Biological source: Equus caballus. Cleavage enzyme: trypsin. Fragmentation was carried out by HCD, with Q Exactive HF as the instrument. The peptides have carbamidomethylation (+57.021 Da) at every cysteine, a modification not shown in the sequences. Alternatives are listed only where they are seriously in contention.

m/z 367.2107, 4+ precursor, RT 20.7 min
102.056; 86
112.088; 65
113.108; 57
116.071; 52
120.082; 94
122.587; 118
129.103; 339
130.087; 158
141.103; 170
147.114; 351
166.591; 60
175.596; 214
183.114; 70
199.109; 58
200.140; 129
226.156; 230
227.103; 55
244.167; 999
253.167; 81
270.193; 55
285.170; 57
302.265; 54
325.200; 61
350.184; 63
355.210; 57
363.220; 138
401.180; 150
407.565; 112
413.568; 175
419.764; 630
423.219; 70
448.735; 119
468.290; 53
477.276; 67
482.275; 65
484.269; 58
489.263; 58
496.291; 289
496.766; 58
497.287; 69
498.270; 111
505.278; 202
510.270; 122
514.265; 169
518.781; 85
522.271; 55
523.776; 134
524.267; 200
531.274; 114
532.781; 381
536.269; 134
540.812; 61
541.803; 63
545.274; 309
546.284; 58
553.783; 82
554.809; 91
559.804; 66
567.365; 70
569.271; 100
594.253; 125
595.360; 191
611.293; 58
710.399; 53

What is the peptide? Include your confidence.
NLREDIRPEVPK
ID confidence: 99%

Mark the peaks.
102.06 Imm-E | 112.09 Imm-R-NH3 | 122.59 y2^2 | 129.10 y1-H2O | 130.09 y1-NH3 | 147.11 y1 | 200.14 a2 | 226.16 y2-H2O | 244.17 y2 | 285.17 y5^2 | 363.22 y6^2 | 401.18 internal-RED | 413.57 y10^3 | 419.76 y7^2 | 477.28 y8^2 | 482.28 internal-DIRP | 489.26 b8-NH3^2 | 496.29 internal-IRPE | 514.27 internal-LRED | 541.80 y9^2 | 553.78 b9-NH3^2

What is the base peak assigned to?
The peak at m/z 244.167 belongs to y2, i.e. the last 2 residues (PK), charge 1+.